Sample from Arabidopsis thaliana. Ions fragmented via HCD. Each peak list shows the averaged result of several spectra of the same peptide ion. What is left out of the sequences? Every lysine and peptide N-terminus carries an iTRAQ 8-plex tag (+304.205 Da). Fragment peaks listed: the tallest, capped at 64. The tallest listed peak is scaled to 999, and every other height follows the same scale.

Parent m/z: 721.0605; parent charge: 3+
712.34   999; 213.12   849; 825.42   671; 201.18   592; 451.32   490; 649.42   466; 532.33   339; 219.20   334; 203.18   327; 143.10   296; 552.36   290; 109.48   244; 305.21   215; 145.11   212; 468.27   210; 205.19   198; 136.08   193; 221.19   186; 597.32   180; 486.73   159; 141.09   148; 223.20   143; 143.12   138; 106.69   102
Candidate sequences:
1. YEDLM[Oxidation]AAGIIDPTK (99%)
Monoisotopic mass: 2160.1598 Da; Share of listed intensity explained: 47%; Cleavages seen: 7 of 13; Order taken from the database: M5-D11
Interpreted peaks:
- b(3), 712.34
- b(4), 825.42
- y(1), 451.32
- y(3), 649.42
- y(2), 552.36
- whole tag, 305.21
- b(1), 468.27
- imm Y, 136.08
- b(2), 597.32